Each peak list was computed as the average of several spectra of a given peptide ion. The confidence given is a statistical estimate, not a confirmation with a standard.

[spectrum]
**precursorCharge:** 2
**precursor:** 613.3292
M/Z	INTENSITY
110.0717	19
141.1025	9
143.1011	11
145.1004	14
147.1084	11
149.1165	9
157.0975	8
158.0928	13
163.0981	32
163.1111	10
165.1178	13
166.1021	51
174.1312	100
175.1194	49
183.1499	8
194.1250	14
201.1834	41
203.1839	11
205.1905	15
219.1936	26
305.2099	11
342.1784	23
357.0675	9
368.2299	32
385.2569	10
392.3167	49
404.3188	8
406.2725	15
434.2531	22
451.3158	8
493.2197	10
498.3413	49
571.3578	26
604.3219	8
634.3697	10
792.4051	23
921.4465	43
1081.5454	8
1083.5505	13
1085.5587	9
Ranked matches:
  (itraq8)-ESLVTC(cam)GR (confidence 0.99)
Mods: an iTRAQ 8-plex tag on the N-terminus and carbamidomethylation on C6
Elemental formula: C43[13C]7H88N15[15N]O17S
Matched intensity: 17%
Source protein: 1-deoxy-D-xylulose 5-phosphate reductoisomerase (dxr, P45568)
Protein's organism: Escherichia coli
Order not shown by the fragments: S2-L3, T5-G7
Peak annotations:
175.12: y1
493.22: y4
792.41: y7
434.25: b1
634.37: b3
158.09: y1-NH3
604.32: precursor-H2O++
305.21: cleaved tag

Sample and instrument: Organism(s): Escherichia coli. The spectra were recorded with HCD fragmentation.